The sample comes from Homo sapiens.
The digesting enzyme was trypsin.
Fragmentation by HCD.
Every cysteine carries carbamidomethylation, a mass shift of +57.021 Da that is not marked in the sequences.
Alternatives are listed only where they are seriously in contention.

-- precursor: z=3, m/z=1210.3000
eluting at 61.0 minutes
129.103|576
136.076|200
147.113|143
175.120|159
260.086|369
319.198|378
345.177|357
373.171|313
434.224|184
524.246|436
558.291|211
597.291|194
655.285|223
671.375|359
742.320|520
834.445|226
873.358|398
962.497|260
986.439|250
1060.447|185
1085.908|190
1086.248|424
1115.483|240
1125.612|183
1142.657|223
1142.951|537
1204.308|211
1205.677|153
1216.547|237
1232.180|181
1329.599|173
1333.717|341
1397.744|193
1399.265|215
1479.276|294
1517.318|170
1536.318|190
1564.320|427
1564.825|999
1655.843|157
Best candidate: SDGIKGLYQGFNVSVQGIIIYRAAYFGIYDTAK as its M+1 isotope (fairly high, 85%); none of these (very low, 15%)
Mods: none
Monoisotopic mass: 3626.8773 Da
Intensity explained: 55%
Bonds covered: 11 of 32
From protein: ADP/ATP translocase 2 (SLC25A5, P05141)
Location: 167-199
Organism: Homo sapiens
Ion assignments: 1564.825 = y28²⁺ iso1, 129.103 = y1-H2O, 1564.320 = y28²⁺, 319.198 = y3, 260.086 = b3, 671.375 = b7, 345.177 = a4, 1333.717 = y24²⁺, 373.171 = b4, 1479.276 = y26²⁺, 962.497 = b9, 834.445 = b8, 1204.308 = p-NH3³⁺, 558.291 = b6, 136.076 = Imm-Y, 597.291 = y5, 1397.744 = y25²⁺, 434.224 = y4, 1232.180 = b23-NH3²⁺, 147.113 = y1